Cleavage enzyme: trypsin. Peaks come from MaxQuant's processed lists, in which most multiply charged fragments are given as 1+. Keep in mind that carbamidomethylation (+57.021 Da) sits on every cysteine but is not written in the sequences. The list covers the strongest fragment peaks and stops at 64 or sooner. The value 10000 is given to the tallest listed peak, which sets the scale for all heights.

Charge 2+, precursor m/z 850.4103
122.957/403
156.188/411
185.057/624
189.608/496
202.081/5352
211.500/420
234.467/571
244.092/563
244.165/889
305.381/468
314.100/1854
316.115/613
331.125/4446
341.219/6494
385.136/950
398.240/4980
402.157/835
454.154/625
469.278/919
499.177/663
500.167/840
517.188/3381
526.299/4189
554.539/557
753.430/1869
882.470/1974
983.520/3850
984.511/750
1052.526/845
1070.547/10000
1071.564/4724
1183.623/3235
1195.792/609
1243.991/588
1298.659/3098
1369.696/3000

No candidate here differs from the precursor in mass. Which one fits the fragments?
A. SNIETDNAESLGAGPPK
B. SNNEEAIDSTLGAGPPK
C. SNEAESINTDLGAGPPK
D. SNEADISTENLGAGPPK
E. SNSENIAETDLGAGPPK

Choice D (SNEADISTENLGAGPPK). In terms of matched b and y ions, the counts are 6 for A, 6 for B, 10 for C, 15 for D and 7 for E.

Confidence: 99%
Matched peaks:
- 1070.547: y11
- 341.219: y3
- 202.081: b2
- 398.240: y4
- 331.125: b3
- 526.299: y6
- 983.520: y10
- 517.188: b5
- 1183.623: y12
- 1298.659: y13
- 1369.696: y14
- 882.470: y9
- 753.430: y8
- 314.100: b3-NH3
- 385.136: b4-NH3
- 469.278: y5
- 244.165: y2
- 500.167: b5-NH3
- 499.177: b5-H2O
- 185.057: b2-NH3
- 316.115: internal-EAD
- 244.092: internal-NE